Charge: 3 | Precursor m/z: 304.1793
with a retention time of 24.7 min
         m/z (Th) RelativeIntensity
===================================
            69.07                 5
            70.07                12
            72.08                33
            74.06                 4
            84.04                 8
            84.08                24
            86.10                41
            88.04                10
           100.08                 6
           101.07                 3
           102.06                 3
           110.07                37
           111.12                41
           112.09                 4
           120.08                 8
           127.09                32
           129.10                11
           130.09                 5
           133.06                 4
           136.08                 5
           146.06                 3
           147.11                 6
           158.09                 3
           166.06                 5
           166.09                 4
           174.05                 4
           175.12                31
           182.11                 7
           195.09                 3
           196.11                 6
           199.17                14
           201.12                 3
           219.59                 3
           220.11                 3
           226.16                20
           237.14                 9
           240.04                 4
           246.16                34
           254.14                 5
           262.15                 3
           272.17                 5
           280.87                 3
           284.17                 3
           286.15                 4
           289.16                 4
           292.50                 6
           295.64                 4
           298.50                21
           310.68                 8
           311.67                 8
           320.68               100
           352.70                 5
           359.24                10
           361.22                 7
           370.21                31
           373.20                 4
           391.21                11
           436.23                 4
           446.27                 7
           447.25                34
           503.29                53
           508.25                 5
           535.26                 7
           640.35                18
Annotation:
| m/z | ion |
|---|---|
| 72.08 | imm V |
| 84.08 | imm K-NH3 |
| 86.10 | imm L/I |
| 110.07 | imm H |
| 112.09 | imm R-NH3 |
| 127.09 | b2-H2O++ |
| 158.09 | y1-NH3 |
| 175.12 | y1 |
| 195.09 | internal HG |
| 196.11 | b3-NH3++ |
| 201.12 | internal SL |
| 237.14 | internal VH |
| 246.16 | y2 |
| 298.50 | prec-NH3+++ |
| 311.67 | y6-H2O++ |
| 320.68 | y6++ |
| 359.24 | y3 |
| 370.21 | y7++ |
| 391.21 | b3-NH3 |
| 446.27 | y4 |
| 447.25 | b4-H2O |
| 503.29 | y5 |
| 535.26 | b5-NH3 |
| 640.35 | y6 |
Possible identities:
1) (+43.01)-KVHGSLAR 99%
Calculated monoisotopic mass: 909.5144 Da; Precursor mass error: +1.8 ppm; Matched intensity: 68%; Protein: Ubiquitin-like FUBI-ribosomal protein eS30 fusion protein (FAU, P62861); Residues: 75-82; Species: Homo sapiens; Residues whose order the peaks leave open: none

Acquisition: The analysed material came from Homo sapiens. The sample: material: glioblastoma cell line cells. Which fragmentation method? HCD.